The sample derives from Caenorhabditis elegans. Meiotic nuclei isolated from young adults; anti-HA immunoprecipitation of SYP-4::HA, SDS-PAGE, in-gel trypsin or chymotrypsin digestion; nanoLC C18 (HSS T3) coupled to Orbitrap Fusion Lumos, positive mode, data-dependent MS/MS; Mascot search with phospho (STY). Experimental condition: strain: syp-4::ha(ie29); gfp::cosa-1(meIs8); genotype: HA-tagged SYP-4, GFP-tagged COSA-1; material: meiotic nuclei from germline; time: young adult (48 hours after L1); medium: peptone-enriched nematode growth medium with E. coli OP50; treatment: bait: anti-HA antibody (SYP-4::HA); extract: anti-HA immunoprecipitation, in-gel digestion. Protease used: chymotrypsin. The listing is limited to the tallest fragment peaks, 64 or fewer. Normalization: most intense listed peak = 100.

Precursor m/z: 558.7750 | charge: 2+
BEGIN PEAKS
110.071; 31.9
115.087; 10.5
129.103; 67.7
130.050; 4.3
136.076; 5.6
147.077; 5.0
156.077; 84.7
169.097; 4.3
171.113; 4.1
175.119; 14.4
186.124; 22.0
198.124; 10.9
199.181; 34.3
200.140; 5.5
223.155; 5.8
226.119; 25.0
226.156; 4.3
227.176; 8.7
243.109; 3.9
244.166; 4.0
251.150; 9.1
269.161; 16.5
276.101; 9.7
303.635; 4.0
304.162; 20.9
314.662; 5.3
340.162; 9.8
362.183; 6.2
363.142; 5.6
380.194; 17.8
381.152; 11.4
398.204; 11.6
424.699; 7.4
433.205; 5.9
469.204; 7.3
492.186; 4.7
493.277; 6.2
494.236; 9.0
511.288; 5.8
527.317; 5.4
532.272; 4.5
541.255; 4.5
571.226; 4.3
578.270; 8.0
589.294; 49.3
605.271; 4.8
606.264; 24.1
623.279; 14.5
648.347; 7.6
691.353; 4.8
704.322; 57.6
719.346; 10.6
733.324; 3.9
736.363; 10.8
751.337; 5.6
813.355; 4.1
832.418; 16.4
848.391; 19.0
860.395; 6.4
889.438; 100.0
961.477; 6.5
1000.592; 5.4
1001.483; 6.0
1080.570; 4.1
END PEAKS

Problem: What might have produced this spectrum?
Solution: PQNEHIELH (confidence 99%)

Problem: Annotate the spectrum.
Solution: 156.08: y1, 269.16: y2, 398.20: y3, 511.29: y4, 648.35: y5, 226.12: b2, 340.16: b3, 469.20: b4, 606.26: b5, 303.64: b5^2, 719.35: b6, 848.39: b7, 424.70: b7^2, 961.48: b8, 251.15: y2-18, 380.19: y3-18, 493.28: y4-18, 1001.48: y8-18, 198.12: a2, 578.27: a5, 691.35: a6, 363.14: int NEH-18, 381.15: int NEH, 494.24: int NEHI, 110.07: immonium H

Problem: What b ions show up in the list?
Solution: b2, b3, b4, b5, b6, b7 and b8.

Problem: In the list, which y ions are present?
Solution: y1, y2, y3, y4 and y5.